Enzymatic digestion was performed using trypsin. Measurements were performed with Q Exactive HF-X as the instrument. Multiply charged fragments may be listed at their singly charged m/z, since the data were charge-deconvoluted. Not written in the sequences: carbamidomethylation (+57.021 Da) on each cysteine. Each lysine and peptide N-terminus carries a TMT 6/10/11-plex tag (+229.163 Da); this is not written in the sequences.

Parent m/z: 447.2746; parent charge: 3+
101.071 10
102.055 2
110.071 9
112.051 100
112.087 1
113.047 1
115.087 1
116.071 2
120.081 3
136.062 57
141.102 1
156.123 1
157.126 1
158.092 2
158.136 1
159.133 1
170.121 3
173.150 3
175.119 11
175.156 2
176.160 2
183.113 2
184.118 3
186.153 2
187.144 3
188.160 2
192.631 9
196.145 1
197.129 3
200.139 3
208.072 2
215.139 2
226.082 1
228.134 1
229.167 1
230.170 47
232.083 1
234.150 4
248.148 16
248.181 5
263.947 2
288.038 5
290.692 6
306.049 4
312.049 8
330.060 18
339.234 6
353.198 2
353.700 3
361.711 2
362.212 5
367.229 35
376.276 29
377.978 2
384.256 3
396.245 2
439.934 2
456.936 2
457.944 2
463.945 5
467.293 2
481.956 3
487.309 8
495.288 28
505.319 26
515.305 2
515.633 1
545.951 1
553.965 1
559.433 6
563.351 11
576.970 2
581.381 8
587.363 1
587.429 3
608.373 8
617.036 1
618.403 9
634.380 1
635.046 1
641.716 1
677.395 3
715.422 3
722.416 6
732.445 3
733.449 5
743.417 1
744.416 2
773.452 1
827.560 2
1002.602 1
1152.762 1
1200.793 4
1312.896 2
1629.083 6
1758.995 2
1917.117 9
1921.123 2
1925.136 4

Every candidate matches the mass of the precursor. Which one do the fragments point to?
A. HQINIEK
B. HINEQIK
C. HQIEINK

Candidate A. Matched b and y ions by option: 11 for A, 3 for B and 7 for C.

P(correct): 0.99
Fragment annotation:
| m/z | ion |
|---|---|
| 376.276 | y1 |
| 505.319 | y2 |
| 618.403 | y3 |
| 732.445 | y4 |
| 367.229 | b1 |
| 184.118 | b1++ |
| 495.288 | b2 |
| 248.148 | b2++ |
| 608.373 | b3 |
| 722.416 | b4 |
| 361.711 | b4++ |
| 487.309 | y2-H2O |
| 715.422 | y4-NH3 |
| 353.198 | b4-NH3++ |
| 339.234 | a1 |
| 467.293 | a2 |
| 101.071 | Imm-Q |
| 102.055 | Imm-E |
| 110.071 | Imm-H |
| 230.170 | cleaved tag |